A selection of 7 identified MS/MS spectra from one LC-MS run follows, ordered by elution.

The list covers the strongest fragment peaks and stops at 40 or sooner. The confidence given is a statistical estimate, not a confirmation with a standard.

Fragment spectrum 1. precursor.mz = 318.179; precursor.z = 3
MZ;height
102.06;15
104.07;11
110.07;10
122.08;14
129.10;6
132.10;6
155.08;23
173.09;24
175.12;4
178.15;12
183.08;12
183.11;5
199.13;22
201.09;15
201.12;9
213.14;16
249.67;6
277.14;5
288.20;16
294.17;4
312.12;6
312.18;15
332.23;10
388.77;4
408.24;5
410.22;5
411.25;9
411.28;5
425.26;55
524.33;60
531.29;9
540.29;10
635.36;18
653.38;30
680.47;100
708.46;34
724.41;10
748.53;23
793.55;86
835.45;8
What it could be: {"VEAEVHRL": "very strong, 99%"}
Formula: C41H69N13O13
Intensity explained: 37%
Bond coverage: 6 of 7
Organism: Homo sapiens
Measured neutral mass: 951.515 Da
Residues whose order the peaks leave open: V1-E2
Fragment annotation: imm. E = 102.06, imm. H = 110.07, y1 = 132.10, a2 = 201.12, y3++ = 213.14, y2 = 288.20, p-H2O+++ = 312.18, y3-NH3 = 408.24, y3 = 425.26, y4 = 524.33, y5-H2O = 635.36, y5 = 653.38, y6 = 724.41, y7-H2O = 835.45

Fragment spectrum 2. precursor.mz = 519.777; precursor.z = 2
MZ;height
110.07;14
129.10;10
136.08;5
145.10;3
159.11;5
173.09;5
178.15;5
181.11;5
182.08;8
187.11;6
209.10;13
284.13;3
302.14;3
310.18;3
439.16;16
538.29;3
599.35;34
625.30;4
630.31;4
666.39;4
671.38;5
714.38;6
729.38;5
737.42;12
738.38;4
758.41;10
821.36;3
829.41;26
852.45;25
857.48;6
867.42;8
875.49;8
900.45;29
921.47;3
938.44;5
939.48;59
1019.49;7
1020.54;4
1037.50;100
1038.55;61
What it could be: {"VSDAKLDKY": "very strong, 99%"}
Formula: C46H75N11O16
Intensity explained: 39%
Bond coverage: 7 of 8
Organism: Homo sapiens
Measured neutral mass: 1037.539 Da
Residues whose order the peaks leave open: L6-D7
Fragment annotation: imm. Y = 136.08, a2 = 159.11, y1 = 182.08, b2 = 187.11, b3-H2O = 284.13, b3 = 302.14, y2 = 310.18, y4 = 538.29, y5 = 666.39, b7 = 729.38, y6 = 737.42, y7 = 852.45, b8 = 857.48, y8-H2O = 921.47, y8 = 939.48, p = 1038.55
Likely interfering peptide: HADDPERVV (2+), giving b2 = 209.10, b4 = 439.16, y5 = 599.35, y6 = 714.38, b7 = 821.36, y7 = 829.41, y8 = 900.45

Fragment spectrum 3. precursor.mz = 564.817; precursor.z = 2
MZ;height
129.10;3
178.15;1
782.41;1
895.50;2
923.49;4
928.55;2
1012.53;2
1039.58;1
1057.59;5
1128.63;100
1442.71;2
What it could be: {"AERQRWLVA": "strong, 90%"}
Formula: C50H81N17O13
Intensity explained: 92%
Bond coverage: 3 of 8
Measured neutral mass: 1127.619 Da
Residues whose order the peaks leave open: R3-V8
Fragment annotation: b7-NH3 = 923.49, y7 = 928.55, b8 = 1039.58, y8 = 1057.59, p = 1128.63

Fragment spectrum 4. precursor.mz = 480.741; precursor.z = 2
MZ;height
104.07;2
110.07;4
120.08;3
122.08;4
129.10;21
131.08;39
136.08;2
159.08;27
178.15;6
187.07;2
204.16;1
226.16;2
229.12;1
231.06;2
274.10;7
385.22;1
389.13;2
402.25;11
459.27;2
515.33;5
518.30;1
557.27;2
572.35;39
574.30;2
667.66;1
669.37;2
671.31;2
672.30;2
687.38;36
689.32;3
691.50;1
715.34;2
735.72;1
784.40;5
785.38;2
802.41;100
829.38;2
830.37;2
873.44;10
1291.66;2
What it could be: {"SADDGIRNL": "very strong, 99%"}
Formula: C38H65N13O16
Intensity explained: 82%
Bond coverage: 8 of 8
Organism: Homo sapiens
Measured neutral mass: 959.467 Da
Residues whose order the peaks leave open: none
Fragment annotation: a2 = 131.08, b2 = 159.08, internal AD = 187.07, y2-NH3 = 229.12, internal DD = 231.06, b3 = 274.10, y3-NH3 = 385.22, b4 = 389.13, y3 = 402.25, y4 = 515.33, y5 = 572.35, y6-H2O = 669.37, y6 = 687.38, b7 = 715.34, y7-H2O = 784.40, y7-NH3 = 785.38, y7 = 802.41, b8 = 829.38, y8 = 873.44

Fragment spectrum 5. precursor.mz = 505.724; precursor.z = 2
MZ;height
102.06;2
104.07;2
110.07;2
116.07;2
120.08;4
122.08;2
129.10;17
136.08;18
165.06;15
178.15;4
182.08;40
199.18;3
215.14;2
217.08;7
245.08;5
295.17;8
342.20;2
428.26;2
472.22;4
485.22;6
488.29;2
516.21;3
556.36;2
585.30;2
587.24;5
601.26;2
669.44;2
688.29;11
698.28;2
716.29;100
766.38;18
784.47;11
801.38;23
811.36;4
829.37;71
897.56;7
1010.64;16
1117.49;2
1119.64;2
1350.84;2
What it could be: {"DEDRAELY": "strong, 90%", "DEERGEIY": "very weak, 10%"}
Formula: C42H63N11O18
Intensity explained: 73%
Bond coverage: 5 of 7
Organism: Homo sapiens
Measured neutral mass: 1009.433 Da
Residues whose order the peaks leave open: D1-E2, D3-R4
Fragment annotation (first sequence): imm. E = 102.06, imm. Y = 136.08, y1 = 182.08, a2 = 217.08, b2 = 245.08, y2 = 295.17, internal EDRA = 472.22, b4 = 516.21, b5 = 587.24, a6 = 688.29, b6-H2O = 698.28, b6 = 716.29, y6 = 766.38, a7 = 801.38, b7-H2O = 811.36, b7 = 829.37

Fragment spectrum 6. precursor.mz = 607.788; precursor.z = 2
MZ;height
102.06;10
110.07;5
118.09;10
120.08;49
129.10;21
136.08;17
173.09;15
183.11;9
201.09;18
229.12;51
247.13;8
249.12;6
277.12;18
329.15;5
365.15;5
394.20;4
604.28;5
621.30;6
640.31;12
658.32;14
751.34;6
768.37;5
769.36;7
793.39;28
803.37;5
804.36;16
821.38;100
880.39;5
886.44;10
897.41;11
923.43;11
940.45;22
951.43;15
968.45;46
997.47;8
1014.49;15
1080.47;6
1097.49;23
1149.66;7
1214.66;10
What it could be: {"AEQKSNYFEV": "very strong, 98%"}
Formula: C54H79N13O19
Intensity explained: 83%
Bond coverage: 6 of 9
Organism: Homo sapiens
Measured neutral mass: 1213.561 Da
Residues whose order the peaks leave open: A1-E2, K4-N6
Fragment annotation: imm. E = 102.06, y1 = 118.09, imm. F = 120.08, imm. Y = 136.08, a2 = 173.09, b2 = 201.09, y2-H2O = 229.12, y2 = 247.13, internal FE-CO = 249.12, internal FE = 277.12, b3 = 329.15, internal SNY = 365.15, y3 = 394.20, b6-H2O = 640.31, b6 = 658.32, a7 = 793.39, b7-H2O = 803.37, b7-NH3 = 804.36, b7 = 821.38, y7 = 886.44, a8 = 940.45, b8-NH3 = 951.43, b8 = 968.45, y8-NH3 = 997.47, y8 = 1014.49, b9-NH3 = 1080.47, b9 = 1097.49

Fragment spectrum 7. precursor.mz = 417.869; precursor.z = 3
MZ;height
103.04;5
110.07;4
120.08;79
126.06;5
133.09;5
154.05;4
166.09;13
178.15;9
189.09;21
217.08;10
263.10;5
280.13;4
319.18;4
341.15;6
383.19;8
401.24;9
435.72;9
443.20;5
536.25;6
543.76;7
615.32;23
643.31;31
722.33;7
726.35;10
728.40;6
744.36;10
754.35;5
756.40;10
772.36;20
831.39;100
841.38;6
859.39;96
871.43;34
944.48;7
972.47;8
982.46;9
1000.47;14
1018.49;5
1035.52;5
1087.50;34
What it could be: {"SEYRWHINF": "very strong, 99%"}
Formula: C59H78N16O15
Intensity explained: 63%
Bond coverage: 6 of 8
Organism: Homo sapiens
Measured neutral mass: 1250.585 Da
Residues whose order the peaks leave open: S1-E2, Y3-R4
Fragment annotation: imm. H = 110.07, imm. F = 120.08, y1 = 166.09, a2 = 189.09, b2 = 217.08, y2-NH3 = 263.10, y2 = 280.13, b4 = 536.25, b8++ = 543.76, internal YRWH = 643.31, b5 = 722.33, a6 = 831.39, b6-H2O = 841.38, b6 = 859.39, a7 = 944.48, b7 = 972.47, y7-NH3 = 1018.49, y7 = 1035.52

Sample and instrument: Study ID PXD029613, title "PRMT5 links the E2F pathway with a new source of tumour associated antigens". Organism: Homo sapiens. Experimental condition: strain: HCT116; material: colon cancer cells. Data were acquired on peptides that had not been treated with a protease. The instrument in this experiment was Orbitrap Fusion Lumos.